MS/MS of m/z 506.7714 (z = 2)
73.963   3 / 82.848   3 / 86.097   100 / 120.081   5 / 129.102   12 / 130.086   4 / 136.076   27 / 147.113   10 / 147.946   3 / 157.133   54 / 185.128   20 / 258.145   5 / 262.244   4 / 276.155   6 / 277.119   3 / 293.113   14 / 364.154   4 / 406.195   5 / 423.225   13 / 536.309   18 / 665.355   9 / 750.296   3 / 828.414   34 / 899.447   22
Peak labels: 86.097 = imm(L/I), 120.081 = imm(F), 129.102 = y1-18, 130.086 = y1-17, 136.076 = imm(Y), 147.113 = y1, 157.133 = a2, 185.128 = b2, 258.145 = y2-18, 276.155 = y2, 277.119 = internal-FE, 293.113 = internal-YE, 406.195 = y3-17, 423.225 = y3, 536.309 = y4, 665.355 = y5, 828.414 = y6, 899.447 = y7
Best hit: LAYELFEK
ID confidence: 99%
Modified residues: none | Chemical formula: C49H73N9O14 | Backbone bonds with an ion: 7 of 7

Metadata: Species of origin: Microbacterium sp. The enzyme used for digestion was trypsin. MS used: Q Exactive HF.